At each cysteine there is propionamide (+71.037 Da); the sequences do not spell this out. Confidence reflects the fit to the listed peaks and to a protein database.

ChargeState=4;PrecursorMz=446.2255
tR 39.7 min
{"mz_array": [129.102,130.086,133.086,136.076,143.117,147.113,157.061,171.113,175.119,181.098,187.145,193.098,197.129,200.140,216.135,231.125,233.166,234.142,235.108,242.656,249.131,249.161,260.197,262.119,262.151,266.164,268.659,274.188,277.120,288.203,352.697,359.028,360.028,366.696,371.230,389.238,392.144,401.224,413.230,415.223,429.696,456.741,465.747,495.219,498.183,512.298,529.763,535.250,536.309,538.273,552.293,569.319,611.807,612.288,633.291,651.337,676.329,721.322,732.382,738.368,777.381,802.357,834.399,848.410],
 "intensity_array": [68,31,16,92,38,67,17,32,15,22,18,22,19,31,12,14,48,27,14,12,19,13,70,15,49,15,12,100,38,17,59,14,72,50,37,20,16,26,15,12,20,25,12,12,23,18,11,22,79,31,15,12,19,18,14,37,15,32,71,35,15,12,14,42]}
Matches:
1. KHFVGYPTNSDFELK: 99%
Modified residues: none | Calculated mass: 1780.8784 Da | Intensity explained: 46% | Cleavages seen: 13 of 14 | Source protein: Prostaglandin reductase 1 (PTGR1, Q3SZJ4) | Protein positions: 11-25 | Precursor neutral mass: 1780.873 Da | Order not fixed by the main ion series: K1-H2
What each peak is:
  147.113 y1
  260.197 y2
  389.238 y3
  536.309 y4
  268.659 y4^2+
  651.337 y5
  738.368 y6
  266.164 b2
  413.230 b3
  512.298 b4
  569.319 b5
  732.382 b6
  366.696 b6^2+
  415.223 b7^2+
  465.747 b8^2+
  129.102 y1-H2O
  130.086 y1-NH3
  371.230 y3-H2O
  834.399 y7-H2O
  676.329 y12-H2O^2+
  552.293 b5-NH3
  456.741 b8-H2O^2+
  277.120 int(FE)
  392.144 int(DFE)
  136.076 immonium Y

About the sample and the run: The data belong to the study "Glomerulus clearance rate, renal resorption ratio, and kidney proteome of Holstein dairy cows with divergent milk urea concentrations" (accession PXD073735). Species: Bos taurus. Conditions of this sample: strain: German Holstein; material: kidney cortex and medulla; medium: total mixed ration, 15% crude protein. The peptides result from digestion with trypsin. Acquisition was done on Q Exactive HF.